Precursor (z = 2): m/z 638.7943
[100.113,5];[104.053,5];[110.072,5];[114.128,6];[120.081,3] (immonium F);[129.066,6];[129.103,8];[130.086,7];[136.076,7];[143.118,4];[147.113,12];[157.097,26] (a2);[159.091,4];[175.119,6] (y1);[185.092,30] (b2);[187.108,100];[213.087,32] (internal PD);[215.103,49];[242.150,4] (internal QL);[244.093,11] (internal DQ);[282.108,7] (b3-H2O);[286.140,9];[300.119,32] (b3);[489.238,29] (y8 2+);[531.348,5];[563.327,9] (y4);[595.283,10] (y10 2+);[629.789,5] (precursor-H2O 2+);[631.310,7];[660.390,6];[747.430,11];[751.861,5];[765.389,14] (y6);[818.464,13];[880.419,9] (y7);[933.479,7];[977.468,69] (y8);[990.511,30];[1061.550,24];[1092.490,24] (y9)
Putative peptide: SPDPDSDQLFR
Posterior probability: 0.99
Modifications: none; Intensity explained: 49%; Bond coverage: 7 of 10; Protein match: Ryanodine receptor 3 (Ryr3, A2AGL3); Protein positions: 3281-3291; Protein's organism: Mus musculus; Observed mass: 1275.574 Da; Residues the ladder does not order: S6-D7, Q8-F10

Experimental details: The biological material was derived from Mus musculus. The sample: material: brain. Enzyme used for proteolysis: trypsin. Note that the instrument was Q Exactive.